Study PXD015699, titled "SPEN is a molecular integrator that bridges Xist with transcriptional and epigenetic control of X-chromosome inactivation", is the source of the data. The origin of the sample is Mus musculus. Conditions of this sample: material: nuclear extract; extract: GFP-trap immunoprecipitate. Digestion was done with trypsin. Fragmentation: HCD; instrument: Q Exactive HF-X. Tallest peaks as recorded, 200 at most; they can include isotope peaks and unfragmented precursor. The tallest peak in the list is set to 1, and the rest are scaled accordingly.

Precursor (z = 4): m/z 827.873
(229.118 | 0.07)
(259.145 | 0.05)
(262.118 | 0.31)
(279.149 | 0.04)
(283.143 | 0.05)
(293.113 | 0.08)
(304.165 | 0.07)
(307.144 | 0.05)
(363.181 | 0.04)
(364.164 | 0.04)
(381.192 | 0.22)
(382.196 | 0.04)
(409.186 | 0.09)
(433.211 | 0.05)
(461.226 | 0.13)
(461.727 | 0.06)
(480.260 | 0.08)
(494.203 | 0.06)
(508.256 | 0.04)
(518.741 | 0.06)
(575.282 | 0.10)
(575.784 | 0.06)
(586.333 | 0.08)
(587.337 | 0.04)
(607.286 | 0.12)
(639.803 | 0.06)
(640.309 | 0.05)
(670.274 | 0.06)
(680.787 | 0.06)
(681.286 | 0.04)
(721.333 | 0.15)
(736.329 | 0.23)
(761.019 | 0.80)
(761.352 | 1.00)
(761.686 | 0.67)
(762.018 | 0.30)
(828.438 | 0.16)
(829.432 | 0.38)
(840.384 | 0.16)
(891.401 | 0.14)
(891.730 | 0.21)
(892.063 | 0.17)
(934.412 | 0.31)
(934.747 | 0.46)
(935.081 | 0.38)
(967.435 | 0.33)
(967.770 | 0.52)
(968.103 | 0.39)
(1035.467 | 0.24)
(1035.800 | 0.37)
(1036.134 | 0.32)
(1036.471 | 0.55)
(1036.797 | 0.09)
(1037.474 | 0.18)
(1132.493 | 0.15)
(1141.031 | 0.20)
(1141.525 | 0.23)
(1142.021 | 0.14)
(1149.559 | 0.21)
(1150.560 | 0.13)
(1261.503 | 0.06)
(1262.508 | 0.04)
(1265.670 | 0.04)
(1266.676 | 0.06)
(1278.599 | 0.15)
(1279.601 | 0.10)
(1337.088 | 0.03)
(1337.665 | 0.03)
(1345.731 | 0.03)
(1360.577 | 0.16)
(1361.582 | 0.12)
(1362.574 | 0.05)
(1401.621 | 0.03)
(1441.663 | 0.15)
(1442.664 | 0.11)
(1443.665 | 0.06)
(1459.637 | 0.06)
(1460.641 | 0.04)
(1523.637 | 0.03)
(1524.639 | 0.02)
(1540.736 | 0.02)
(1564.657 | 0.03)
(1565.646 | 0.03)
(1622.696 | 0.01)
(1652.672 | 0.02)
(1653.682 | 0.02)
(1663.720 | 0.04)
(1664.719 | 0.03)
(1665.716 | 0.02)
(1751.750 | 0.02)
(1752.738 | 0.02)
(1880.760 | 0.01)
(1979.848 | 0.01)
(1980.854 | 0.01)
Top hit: GFGFVEFEDPRDADDAVYELDGKELCSER
Probability: 99%
Molecular formula: C144H210N36O52S
Theoretical neutral mass: 3307.4616 Da
Explained intensity: 74%
Bonds covered: 17 of 28
Source protein: Serine/arginine-rich splicing factor 5 (Srsf5, O35326)
Protein positions: 38-66
Order taken from the database: G1-F2, F7-D9, P10-A16, G22-K23, E28-R29
Labelled peaks: 304.165 -> y_2, 494.203 -> y_4, 607.286 -> y_5, 736.329 -> y_6, 461.226 -> y_8 2+, 518.741 -> y_9 2+, 1149.559 -> y_10, 575.282 -> y_10 2+, 1278.599 -> y_11, 639.803 -> y_11 2+, 1441.663 -> y_12, 721.333 -> y_12 2+, 1540.736 -> y_13, 1141.031 -> y_20 2+, 761.019 -> y_20 3+, 891.401 -> y_23 3+, 967.435 -> y_25 3+, 1035.467 -> y_27 3+, 262.118 -> b_3, 409.186 -> b_4, 508.256 -> b_5, 934.412 -> b_17 2+, 1459.637 -> b_26 2+, 1564.657 -> b_14-H2O, 381.192 -> a_4, 480.260 -> a_5, 229.118 -> internal-VE, 293.113 -> internal-YE, 433.211 -> internal-GFVE, 382.196 -> a_4 iso1, 461.727 -> y_8 2+ iso1, 575.784 -> y_10 2+ iso1, 640.309 -> y_11 2+ iso1, 761.352 -> y_20 3+ iso1, 761.686 -> y_20 3+ iso2, 762.018 -> y_20 3+ iso3, 891.730 -> y_23 3+ iso1, 892.063 -> y_23 3+ iso2, 967.770 -> y_25 3+ iso1, 968.103 -> y_25 3+ iso2, 1035.800 -> y_27 3+ iso1, 1036.134 -> y_27 3+ iso2, 1036.471 -> y_27 3+ iso3, 1141.525 -> y_20 2+ iso1, 1142.021 -> y_20 2+ iso2, 1150.560 -> y_10 iso1, 1279.601 -> y_11 iso1, 1442.664 -> y_12 iso1, 1443.665 -> y_12 iso2